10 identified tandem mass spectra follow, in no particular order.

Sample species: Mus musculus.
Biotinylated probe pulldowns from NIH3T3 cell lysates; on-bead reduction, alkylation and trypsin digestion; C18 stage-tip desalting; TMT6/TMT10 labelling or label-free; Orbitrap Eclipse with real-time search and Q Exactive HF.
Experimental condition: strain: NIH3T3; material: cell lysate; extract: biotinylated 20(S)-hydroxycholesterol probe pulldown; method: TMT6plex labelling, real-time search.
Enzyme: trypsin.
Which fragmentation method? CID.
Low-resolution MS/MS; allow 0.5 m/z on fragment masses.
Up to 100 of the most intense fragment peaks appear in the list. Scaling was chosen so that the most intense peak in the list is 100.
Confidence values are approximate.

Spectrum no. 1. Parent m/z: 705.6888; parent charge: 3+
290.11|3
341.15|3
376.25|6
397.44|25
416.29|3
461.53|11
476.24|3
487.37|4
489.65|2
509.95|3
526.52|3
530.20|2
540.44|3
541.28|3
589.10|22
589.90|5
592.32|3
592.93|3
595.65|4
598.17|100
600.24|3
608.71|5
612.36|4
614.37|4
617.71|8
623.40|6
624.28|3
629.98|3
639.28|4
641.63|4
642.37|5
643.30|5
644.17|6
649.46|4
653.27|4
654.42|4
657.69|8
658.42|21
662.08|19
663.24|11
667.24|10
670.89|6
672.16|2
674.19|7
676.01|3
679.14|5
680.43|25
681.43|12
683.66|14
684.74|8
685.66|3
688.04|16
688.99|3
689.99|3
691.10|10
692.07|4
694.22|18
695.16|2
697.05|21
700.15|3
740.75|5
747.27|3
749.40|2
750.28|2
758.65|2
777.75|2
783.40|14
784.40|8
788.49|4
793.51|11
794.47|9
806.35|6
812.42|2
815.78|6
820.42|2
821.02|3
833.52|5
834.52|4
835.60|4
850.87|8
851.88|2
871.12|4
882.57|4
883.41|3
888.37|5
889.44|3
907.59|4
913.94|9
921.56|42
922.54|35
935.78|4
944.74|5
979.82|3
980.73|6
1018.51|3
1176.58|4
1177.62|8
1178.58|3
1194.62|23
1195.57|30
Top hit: (tmt)-SISYIQPNTVC(cam)FWDR
ID confidence: 99%
Chemical formula: C93[13C]4H144N23[15N]O27S
Monoisotopic mass: 2114.0458 Da
Precursor mass error: -0.6 ppm
Explained intensity: 39%
Organism: Mus musculus
Order not shown by the fragments: S1-Y4, P7-V10, D14-R15
Labelled peaks: y(9)^2 (598.17), b(6) (921.56), b(5)^2 (397.44), b(4) (680.43), y(9) (1194.62), y(10)^2 (662.08), y(5) (783.40), b(4) isotope (681.43), b(6)^2 (461.53), b(5) (793.51), b(10)^2 (667.24), b(13)^2 (913.94), y(5) isotope (784.40), y(4) (623.40), y(3) (476.24), y(4) isotope (624.28), y(2) (290.11)

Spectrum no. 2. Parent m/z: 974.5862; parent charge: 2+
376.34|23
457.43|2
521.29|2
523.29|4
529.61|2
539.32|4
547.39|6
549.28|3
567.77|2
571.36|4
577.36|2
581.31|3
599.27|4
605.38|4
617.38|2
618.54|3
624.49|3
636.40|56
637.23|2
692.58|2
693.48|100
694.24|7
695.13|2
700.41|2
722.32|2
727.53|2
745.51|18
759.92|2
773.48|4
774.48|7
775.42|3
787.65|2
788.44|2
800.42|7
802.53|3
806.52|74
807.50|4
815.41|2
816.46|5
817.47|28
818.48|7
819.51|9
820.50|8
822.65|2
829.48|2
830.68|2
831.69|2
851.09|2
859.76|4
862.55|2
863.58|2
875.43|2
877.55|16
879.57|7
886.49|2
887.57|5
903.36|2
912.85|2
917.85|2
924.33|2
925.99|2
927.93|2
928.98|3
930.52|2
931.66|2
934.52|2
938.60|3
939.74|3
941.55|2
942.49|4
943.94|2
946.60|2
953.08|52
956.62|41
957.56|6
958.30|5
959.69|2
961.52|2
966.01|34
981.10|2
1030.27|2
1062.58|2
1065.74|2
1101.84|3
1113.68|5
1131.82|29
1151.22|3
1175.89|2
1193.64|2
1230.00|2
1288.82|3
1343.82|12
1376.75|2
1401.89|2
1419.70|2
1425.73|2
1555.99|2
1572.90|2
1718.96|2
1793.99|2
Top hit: (tmt)-YAGSNIVQLLIGNK(tmt)
ID confidence: 90%
Chemical formula: C83[13C]8H152N20[15N]2O24
Monoisotopic mass: 1947.1559 Da
Precursor mass error: +1.0 ppm
Explained intensity: 15%
Order not shown by the fragments: Y1-I6, Q8-L9, G12-N13
Labelled peaks: parent-H2O^2 (966.01), b(6)-H2O (817.47), y(1) (376.34), y(3) (547.39), y(8) (1113.68), y(5) (773.48), b(10) (1288.82), b(11) (1401.89), b(13) (1572.90), b(9) (1175.89), b(7) (934.52)

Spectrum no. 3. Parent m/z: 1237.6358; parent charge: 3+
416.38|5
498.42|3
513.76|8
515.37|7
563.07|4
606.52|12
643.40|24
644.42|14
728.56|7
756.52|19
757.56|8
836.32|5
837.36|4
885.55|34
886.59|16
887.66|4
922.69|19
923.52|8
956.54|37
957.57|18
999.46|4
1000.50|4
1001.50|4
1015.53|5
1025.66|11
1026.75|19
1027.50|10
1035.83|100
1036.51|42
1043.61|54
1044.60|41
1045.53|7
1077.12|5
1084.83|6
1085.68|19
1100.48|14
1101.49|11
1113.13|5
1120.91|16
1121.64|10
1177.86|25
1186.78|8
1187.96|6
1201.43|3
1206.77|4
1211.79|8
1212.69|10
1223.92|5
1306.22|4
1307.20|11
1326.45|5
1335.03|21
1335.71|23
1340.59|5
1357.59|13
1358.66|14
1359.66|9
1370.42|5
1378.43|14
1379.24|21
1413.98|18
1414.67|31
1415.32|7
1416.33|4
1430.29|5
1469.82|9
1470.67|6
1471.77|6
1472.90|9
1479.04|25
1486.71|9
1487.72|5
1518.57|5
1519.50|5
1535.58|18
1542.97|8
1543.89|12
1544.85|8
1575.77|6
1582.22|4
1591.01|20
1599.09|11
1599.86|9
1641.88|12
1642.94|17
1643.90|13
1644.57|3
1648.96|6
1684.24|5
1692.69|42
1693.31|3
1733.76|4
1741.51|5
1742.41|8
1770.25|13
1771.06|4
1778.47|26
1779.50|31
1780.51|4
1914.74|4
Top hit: (tmt)-VSVQLEASPAFLAVPEK(tmt)EQETYC(cam)IC(cam)GNGR
ID confidence: 99%
Chemical formula: C156[13C]8H262N40[15N]2O51S2
Monoisotopic mass: 3709.8850 Da
Precursor mass error: +0.2 ppm
Explained intensity: 50%
Organism: Bos taurus
Order not shown by the fragments: V1-S2, P9-A10, P15-E16, Q19-E20, C23-R29
Labelled peaks: y(15)^2 (1035.83), b(8) (1043.61), b(8) isotope (1044.60), b(7) (956.54), b(6) (885.55), b(18)^2 (1177.86), b(4) (643.40), y(21)^2 (1335.03), y(13)^2 (922.69), b(5) (756.52), y(23)^2 (1413.98), b(7) isotope (957.57), y(17)^2 (1120.91), b(6) isotope (886.59), y(9) (1100.48), y(22)^2 (1378.43), b(11) (1358.66), y(11) (1357.59), b(14) (1641.88), b(10)^2 or y(10)-H2O^2 (606.52), y(26)^2 (1599.09), b(8)-H2O (1025.66), y(9) isotope (1101.49), b(11) isotope (1359.66), y(12) (1486.71), b(10) (1211.79), b(13) (1542.97), b(5) isotope (757.56), b(3) (515.37), b(12) (1471.77), b(2) (416.38), y(7) (836.32), y(12) isotope (1487.72), b(17)^2 (1113.13), y(11)-NH3 (1340.59), y(8) (999.46), b(20)^2 (1306.22), y(7) isotope (837.36)

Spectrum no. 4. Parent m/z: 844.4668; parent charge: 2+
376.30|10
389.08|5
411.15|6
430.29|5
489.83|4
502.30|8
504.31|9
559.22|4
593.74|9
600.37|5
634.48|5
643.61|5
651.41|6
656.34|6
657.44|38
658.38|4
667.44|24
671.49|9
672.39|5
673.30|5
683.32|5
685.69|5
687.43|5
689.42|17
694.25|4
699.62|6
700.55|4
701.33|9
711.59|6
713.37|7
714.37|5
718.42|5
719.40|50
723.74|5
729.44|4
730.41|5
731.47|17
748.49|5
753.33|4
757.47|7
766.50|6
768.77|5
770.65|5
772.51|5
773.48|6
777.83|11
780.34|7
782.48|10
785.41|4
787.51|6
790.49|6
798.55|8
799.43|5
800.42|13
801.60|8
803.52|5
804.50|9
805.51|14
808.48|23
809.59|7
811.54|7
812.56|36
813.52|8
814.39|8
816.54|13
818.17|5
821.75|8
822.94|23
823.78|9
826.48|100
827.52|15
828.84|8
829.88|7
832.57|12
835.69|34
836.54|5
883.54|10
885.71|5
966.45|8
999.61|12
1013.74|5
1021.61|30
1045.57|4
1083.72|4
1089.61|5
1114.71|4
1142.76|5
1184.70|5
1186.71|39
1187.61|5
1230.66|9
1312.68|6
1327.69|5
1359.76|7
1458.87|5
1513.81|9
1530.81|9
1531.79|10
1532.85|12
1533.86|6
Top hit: (tmt)-VEFSLTDYGAK(tmt)
ID confidence: 90%
Chemical formula: C72[13C]8H124N14[15N]2O23
Monoisotopic mass: 1686.9234 Da
Precursor mass error: -2.6 ppm
Explained intensity: 18%
Organism: Mus musculus
Order not shown by the fragments: S4-L5, G9-A10
Labelled peaks: parent-H2O^2 (835.69), b(7) (1021.61), y(4) (667.44), b(5) (805.51), y(5) (782.48), y(6) (883.54), y(1) (376.30), y(9) (1230.66), y(3) (504.31), y(10)-H2O^2 (671.49), y(10) (1359.76), b(10) (1312.68), b(5)-H2O (787.51), b(8) (1184.70), y(8) (1083.72)

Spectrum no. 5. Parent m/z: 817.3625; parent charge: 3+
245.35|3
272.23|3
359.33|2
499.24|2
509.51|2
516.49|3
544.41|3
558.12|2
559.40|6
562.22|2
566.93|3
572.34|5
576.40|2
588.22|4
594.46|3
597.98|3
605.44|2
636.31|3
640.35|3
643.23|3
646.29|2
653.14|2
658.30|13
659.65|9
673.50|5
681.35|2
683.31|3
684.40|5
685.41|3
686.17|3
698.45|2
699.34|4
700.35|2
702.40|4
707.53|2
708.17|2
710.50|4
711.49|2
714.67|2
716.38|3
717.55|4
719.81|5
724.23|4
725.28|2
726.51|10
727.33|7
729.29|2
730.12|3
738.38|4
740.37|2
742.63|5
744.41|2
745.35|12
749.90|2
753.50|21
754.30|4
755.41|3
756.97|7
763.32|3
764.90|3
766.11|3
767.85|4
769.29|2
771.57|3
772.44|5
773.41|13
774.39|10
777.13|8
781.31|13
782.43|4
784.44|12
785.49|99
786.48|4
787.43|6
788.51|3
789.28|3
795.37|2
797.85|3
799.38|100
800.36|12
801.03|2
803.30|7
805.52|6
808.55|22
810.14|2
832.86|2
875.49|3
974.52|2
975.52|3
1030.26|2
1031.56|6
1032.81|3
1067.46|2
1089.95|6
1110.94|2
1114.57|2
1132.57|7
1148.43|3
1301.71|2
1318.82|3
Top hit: (tmt)-NQEDSEVTPSC(cam)VGDMADNPR
ID confidence: 90%
Chemical formula: C94[13C]4H157N28[15N]O40S2
Monoisotopic mass: 2449.0689 Da
Precursor mass error: -1.3 ppm
Explained intensity: 23%
Organism: Mus musculus
Order not shown by the fragments: N1-D4, E6-V7, P9-V12, G13-M15, A16-N18, P19-R20
Labelled peaks: b(5)-H2O (785.49), y(12)^2 (659.65), b(8) (1132.57), b(5) (803.30), b(7) (1031.56), y(5) (572.34), y(13)^2 (710.50), y(2) (272.23), b(4) (716.38), y(8) (875.49), b(8)-H2O (1114.57)

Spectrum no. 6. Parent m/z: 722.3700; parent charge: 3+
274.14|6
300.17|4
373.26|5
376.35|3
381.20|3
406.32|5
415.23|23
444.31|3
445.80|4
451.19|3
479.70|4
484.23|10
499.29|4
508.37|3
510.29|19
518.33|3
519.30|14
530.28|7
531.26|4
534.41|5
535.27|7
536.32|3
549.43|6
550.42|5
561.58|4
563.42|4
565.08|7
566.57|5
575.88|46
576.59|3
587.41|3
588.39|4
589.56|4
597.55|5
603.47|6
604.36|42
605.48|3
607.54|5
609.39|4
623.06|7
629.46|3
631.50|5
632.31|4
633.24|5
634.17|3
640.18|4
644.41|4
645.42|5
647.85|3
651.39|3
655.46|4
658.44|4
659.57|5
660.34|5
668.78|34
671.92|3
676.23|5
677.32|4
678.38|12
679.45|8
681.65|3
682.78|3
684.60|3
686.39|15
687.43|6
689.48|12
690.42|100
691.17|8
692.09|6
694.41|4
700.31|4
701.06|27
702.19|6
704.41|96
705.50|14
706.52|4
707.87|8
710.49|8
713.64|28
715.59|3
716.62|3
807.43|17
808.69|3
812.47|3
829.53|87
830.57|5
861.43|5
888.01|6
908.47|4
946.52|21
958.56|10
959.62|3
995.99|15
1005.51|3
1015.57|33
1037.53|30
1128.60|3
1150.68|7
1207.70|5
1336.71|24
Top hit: (tmt)-EEYGVTELGEPSNSAVVR
ID confidence: 99%
Chemical formula: C90[13C]4H150N23[15N]O34
Monoisotopic mass: 2164.0851 Da
Precursor mass error: +1.4 ppm
Explained intensity: 52%
Order not shown by the fragments: E1-Y3, G4-V5, P11-S12, N13-S14
Labelled peaks: b(4)-H2O (690.42), y(8) (829.53), b(8)^2 (575.88), b(9)^2 (604.36), b(10)^2 (668.78), y(10) (1015.57), b(7) (1037.53), b(10) (1336.71), y(8)^2 (415.23), b(16)^2 (946.52), b(5) (807.43), b(17)^2 (995.99), b(7)^2 (519.30), y(9) (958.56), b(8) (1150.68), y(2) (274.14), y(6) (645.42), y(3) (373.26), y(8) isotope (830.57), b(9) (1207.70), b(6) (908.47), y(10)^2 (508.37), b(3) (651.39), y(12)^2 (629.46), y(9) isotope (959.62), y(8)-NH3 (812.47), y(4) (444.31), y(11) (1128.60)

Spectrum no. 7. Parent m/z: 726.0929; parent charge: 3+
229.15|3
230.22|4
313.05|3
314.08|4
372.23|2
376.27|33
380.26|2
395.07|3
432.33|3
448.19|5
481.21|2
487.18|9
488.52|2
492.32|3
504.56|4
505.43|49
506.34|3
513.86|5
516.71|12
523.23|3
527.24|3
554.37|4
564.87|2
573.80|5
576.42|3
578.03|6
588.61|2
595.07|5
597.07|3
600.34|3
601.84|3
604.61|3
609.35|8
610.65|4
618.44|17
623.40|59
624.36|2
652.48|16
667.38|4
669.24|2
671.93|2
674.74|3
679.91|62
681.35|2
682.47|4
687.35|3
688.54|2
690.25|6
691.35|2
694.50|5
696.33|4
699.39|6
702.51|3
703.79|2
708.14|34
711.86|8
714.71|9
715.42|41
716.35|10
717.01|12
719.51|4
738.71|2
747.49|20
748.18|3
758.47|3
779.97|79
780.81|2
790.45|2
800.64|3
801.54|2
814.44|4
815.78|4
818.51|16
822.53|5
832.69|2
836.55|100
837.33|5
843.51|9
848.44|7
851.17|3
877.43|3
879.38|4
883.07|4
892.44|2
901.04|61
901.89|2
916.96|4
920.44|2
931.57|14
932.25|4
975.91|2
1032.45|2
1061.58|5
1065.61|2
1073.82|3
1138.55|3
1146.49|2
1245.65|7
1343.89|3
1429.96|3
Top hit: (tmt)-VAALTFEANVLAELEK(tmt)
ID confidence: 99%
Chemical formula: C94[13C]8H168N20[15N]2O29
Monoisotopic mass: 2175.2557 Da
Precursor mass error: +0.6 ppm
Explained intensity: 62%
Order not shown by the fragments: V1-A8
Labelled peaks: b(14)^2 (836.55), b(13)^2 (779.97), b(11)^2 (679.91), b(15)^2 (901.04), b(10)^2 (623.40), y(2) (505.43), b(12)^2 (715.42), y(1) (376.27), y(4) (747.49), y(3) (618.44), y(5) (818.51), y(6) (931.57), b(8)^2 (516.71), b(10) (1245.65), b(9)^2 (573.80), b(12) (1429.96), y(2) isotope (506.34)

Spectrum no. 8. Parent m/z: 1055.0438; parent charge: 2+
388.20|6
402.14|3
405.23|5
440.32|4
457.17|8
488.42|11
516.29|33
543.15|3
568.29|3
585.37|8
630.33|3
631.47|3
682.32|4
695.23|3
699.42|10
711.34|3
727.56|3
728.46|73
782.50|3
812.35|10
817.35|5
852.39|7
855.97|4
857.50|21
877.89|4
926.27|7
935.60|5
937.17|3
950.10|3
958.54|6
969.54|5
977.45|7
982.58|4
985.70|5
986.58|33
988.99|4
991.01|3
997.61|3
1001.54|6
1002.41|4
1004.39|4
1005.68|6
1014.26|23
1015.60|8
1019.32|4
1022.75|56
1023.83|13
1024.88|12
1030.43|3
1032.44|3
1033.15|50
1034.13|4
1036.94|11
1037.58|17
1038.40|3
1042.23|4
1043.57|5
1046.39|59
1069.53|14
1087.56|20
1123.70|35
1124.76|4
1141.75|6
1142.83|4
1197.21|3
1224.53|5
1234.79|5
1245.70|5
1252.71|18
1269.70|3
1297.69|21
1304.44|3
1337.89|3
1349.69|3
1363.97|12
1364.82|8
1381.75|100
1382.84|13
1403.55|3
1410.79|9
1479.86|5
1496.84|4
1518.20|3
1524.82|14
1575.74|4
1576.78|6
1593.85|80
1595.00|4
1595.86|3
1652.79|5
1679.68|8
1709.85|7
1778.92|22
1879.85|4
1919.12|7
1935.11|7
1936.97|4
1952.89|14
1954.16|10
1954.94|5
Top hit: (tmt)-TGQPDEETPLLNGAGPGAR
ID confidence: 99%
Chemical formula: C86[13C]4H146N25[15N]O32
Monoisotopic mass: 2108.0701 Da
Precursor mass error: +1.4 ppm
Explained intensity: 66%
Organism: Mus musculus
Order not shown by the fragments: P4-D5, P9-L10, G13-A14, P16-A18
Labelled peaks: y(14) (1381.75), y(16) (1593.85), b(5) (728.46), parent-H2O^2 (1046.39), y(11) (1022.75), y(12) (1123.70), b(7) (986.58), b(3) (516.29), y(18) (1778.92), b(10) (1297.69), b(6) (857.50), b(8) (1087.56), y(13) (1252.71), b(8)-H2O (1069.53), b(12) (1524.82), y(11) isotope (1023.83), y(14) isotope (1382.84), a(3) (488.42), y(8) (699.42), y(9) (812.35), b(11) (1410.79), y(5) (457.17), b(15) (1709.85), b(18) (1935.11), b(2) (388.20), y(11)-NH3 (1005.68), y(16)-NH3 (1576.78), a(7) (958.54), b(7)-NH3 (969.54), y(13)-H2O (1234.79), b(14) (1652.79), y(16)-H2O (1575.74), y(8)-NH3 (682.32), y(16) isotope (1595.00), y(5)-NH3 (440.32), y(12) isotope (1124.76), a(10) (1269.70), b(5)-NH3 (711.34), y(7)-NH3 (568.29)

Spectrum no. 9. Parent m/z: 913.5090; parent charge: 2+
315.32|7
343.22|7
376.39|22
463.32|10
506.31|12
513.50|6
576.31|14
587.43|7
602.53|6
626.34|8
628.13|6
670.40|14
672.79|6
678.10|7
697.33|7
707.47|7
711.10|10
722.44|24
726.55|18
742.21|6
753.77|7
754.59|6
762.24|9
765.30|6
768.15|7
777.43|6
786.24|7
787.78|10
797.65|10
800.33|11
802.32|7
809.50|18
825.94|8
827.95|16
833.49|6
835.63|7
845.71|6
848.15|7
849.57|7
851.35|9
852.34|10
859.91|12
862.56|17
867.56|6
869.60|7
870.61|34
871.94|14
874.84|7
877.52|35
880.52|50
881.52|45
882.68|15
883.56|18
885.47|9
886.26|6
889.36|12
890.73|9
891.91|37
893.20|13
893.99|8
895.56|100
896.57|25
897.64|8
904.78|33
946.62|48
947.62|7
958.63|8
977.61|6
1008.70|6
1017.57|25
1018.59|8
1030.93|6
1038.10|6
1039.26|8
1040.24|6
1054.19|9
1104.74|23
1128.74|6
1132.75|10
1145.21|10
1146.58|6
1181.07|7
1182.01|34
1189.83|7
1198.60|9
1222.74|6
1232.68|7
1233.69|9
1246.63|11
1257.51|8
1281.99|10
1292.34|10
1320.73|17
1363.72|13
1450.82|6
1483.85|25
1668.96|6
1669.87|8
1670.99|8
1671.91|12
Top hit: (tmt)-IYSESAPSWLSK(tmt)
ID confidence: 99%
Chemical formula: C79[13C]8H134N16[15N]2O24
Monoisotopic mass: 1825.0027 Da
Precursor mass error: +0.4 ppm
Explained intensity: 32%
Organism: Mus musculus
Order not shown by the fragments: S8-W9
Labelled peaks: b(6) (880.52), y(6) (946.62), parent-H2O^2 (904.78), y(11) (1483.85), y(7) (1017.57), b(4) (722.44), y(8) (1104.74), y(1) (376.39), b(5) (809.50), y(10) (1320.73), b(6)-H2O (862.56), y(3) (576.31), b(10) (1363.72), b(2) (506.31), y(2) (463.32), y(9) (1233.69), y(7) isotope (1018.59), y(5) (849.57), y(6) isotope (947.62), a(1) (315.32), b(1) (343.22), b(9)-H2O (1232.68), b(11) (1450.82), a(9) (1222.74), b(7) (977.61)

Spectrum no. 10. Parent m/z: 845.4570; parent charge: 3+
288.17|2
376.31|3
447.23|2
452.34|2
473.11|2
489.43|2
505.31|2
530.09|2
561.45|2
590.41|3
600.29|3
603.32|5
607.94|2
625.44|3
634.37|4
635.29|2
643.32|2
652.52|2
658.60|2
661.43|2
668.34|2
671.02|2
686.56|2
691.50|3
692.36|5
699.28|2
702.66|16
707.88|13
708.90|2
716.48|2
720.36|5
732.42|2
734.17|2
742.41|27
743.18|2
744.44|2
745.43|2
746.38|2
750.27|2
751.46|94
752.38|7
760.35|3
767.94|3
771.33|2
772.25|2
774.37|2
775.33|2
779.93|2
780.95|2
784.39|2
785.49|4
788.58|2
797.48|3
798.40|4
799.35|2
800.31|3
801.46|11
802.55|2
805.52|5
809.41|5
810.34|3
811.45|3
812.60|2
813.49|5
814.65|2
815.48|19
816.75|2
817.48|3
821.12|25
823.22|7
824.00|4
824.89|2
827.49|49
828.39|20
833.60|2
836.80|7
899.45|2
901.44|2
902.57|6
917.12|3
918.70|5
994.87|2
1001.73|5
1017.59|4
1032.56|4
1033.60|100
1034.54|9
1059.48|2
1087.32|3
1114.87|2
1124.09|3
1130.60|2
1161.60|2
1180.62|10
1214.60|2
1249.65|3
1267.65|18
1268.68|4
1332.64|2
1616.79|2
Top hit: (tmt)-YVTVLLDPHSYDTVVWELR
ID confidence: 99%
Chemical formula: C116[13C]4H181N26[15N]O33
Monoisotopic mass: 2533.3420 Da
Precursor mass error: +2.8 ppm
Explained intensity: 51%
Organism: Mus musculus
Order not shown by the fragments: Y1-V4, L18-R19
Labelled peaks: b(7) (1033.60), y(12)^2 (751.46), y(12)-H2O^2 (742.41), y(10) (1267.65), y(11)^2 (702.66), y(6) (801.46), y(9) (1180.62), b(7) isotope (1034.54), y(7) (902.57), b(4) (692.36), b(5) (805.52), y(4) (603.32), b(6) (918.70), y(8) (1017.59), y(10) isotope (1268.68), b(14)^2 (917.12), b(17)^2 (1124.09), b(16)^2 (1059.48), y(2) (288.17), y(13) (1616.79), y(6) isotope (802.55)